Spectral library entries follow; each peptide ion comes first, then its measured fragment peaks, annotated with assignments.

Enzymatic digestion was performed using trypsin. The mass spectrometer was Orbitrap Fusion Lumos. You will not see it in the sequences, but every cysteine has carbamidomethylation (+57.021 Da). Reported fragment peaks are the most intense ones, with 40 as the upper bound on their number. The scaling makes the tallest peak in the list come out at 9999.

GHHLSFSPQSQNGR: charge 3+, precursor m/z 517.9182
- 110.071, 332 "Imm-H"
- 115.086, 338
- 120.080, 743 "Imm-F"
- 129.102, 234
- 147.113, 367
- 175.119, 310 "y1"
- 191.118, 588
- 195.088, 225 "b2"
- 219.113, 250
- 225.122, 168
- 226.118, 463 "internal-PQ"
- 232.141, 152 "y2"
- 251.152, 244 "internal-HL"
- 255.145, 663
- 272.171, 2246
- 276.157, 226
- 314.134, 515 "b3-H2O"
- 326.172, 170
- 332.146, 468 "b3"
- 346.186, 269 "y3"
- 384.694, 211 "y7-H2O^2"
- 389.243, 176
- 445.233, 228 "b4"
- 474.244, 337 "y4"
- 514.255, 189 "b5-H2O"
- 532.268, 229 "b5"
- 561.272, 2854 "y5"
- 661.326, 191 "b6-H2O"
- 672.304, 857 "y6-NH3"
- 688.348, 183
- 689.334, 1038 "y6"
- 748.354, 700 "b7-H2O"
- 751.354, 196
- 766.354, 420
- 766.365, 269 "b7"
- 767.369, 479
- 769.364, 672 "y7-NH3"
- 786.382, 2395 "y7"
- 817.385, 393
- 1035.607, 9999
Probability: 0.99